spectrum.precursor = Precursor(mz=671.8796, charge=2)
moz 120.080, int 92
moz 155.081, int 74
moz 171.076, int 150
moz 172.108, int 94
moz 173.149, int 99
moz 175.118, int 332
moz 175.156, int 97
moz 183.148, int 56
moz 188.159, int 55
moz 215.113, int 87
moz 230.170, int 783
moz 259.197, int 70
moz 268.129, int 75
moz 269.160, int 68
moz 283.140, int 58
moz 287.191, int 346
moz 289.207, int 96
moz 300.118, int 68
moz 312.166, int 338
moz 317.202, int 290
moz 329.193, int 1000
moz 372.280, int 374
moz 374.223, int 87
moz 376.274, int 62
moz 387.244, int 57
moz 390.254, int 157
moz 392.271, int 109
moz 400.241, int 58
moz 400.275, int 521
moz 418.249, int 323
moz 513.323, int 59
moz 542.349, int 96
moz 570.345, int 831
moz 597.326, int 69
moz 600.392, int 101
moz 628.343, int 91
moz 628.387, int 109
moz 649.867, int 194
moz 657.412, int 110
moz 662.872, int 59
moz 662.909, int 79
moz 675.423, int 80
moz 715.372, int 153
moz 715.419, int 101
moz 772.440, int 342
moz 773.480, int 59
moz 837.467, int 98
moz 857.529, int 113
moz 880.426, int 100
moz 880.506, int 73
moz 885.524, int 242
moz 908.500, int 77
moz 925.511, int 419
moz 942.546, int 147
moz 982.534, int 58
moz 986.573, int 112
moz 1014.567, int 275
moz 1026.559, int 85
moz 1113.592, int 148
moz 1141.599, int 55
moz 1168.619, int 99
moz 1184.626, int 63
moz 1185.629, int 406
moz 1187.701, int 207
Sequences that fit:
#1 (tmt)-STPISGLEPGR - secure, 99%
Mods: a TMT 6/10/11-plex tag on the N-terminus
Elemental formula: C55[13C]4H100N15[15N]O19
Calculated monoisotopic mass: 1341.7455 Da
Error: -0.6 ppm
Share of listed intensity explained: 51%
Cleavages seen: 8 of 10
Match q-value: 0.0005
Neutral mass: 1341.745 Da
Fragment matches: 329.193 -> y3 | 230.170 -> intact tag | 925.511 -> y9 | 772.440 -> b6 | 312.166 -> y3-NH3 | 175.118 -> y1 | 418.249 -> b2 | 317.202 -> b1 | 1014.567 -> b8 | 885.524 -> b7 | 390.254 -> a2 | 715.372 -> y7 | 857.529 -> a7 | 986.573 -> a8 | 628.387 -> b4 | 600.392 -> a4 | 715.419 -> b5 | 289.207 -> a1 | 628.343 -> y6 | 215.113 -> y2-NH3 | 1026.559 -> y10 | 155.081 -> int. PG | 597.326 -> int. PISGLE | 662.872 -> parent-H2O^2 | 400.241 -> b2-H2O

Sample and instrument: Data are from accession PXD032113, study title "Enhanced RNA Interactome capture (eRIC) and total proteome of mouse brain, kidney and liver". The sample was prepared from Mus musculus. Conditions of this sample: strain: C57BL/6J; genotype: wild type. Peptides were generated by digestion with trypsin. Recorded on Orbitrap Fusion Lumos.